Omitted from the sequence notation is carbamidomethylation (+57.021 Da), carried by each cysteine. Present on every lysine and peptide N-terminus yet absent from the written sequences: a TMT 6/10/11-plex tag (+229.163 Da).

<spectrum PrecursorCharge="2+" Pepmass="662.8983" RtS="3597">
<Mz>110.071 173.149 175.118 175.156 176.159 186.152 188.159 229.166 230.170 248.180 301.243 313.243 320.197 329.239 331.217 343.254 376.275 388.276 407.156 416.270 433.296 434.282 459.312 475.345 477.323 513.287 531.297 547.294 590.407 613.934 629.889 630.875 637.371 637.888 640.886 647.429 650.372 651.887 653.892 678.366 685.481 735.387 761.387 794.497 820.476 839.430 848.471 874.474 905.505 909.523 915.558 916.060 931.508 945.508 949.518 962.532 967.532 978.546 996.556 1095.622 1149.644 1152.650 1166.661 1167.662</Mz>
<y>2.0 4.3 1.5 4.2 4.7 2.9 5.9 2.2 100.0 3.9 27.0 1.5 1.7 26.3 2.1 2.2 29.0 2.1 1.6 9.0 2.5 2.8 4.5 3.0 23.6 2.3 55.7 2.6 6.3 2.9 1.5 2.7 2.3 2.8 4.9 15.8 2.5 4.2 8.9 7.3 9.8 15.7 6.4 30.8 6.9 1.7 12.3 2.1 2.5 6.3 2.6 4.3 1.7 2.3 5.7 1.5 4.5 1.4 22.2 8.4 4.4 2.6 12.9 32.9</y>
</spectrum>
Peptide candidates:
#1 VSDFGLTK [0.99]
PTMs: only the fixed ones
Formula: C55[13C]8H103N11[15N]2O17
Calculated mass: 1323.7804 Da
Error: +1.2 ppm
Explained intensity: 71%
Backbone bonds with an ion: 7 of 7
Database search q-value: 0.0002
Fragment assignments:
376.275  y1
477.323  y2
590.407  y3
647.429  y4
794.497  y5
909.523  y6
996.556  y7
329.239  b1
416.270  b2
531.297  b3
678.366  b4
735.387  b5
848.471  b6
949.518  b7
459.312  y2-H2O
978.546  y7-H2O
513.287  b3-H2O
931.508  b7-H2O
301.243  a1
388.276  a2
650.372  a4
820.476  a6
653.892  precursor-H2O 2+
407.156  SDFG internal
230.170  tag ion

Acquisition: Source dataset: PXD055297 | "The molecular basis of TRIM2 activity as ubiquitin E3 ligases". The study's record names Homo sapiens and Mus musculus. The sample: method: TMT isobaric labelling, high pH reversed-phase fractionation, nanoLC-MS/MS DDA; fraction: fraction 3. Enzyme: trypsin. Which fragmentation method? HCD.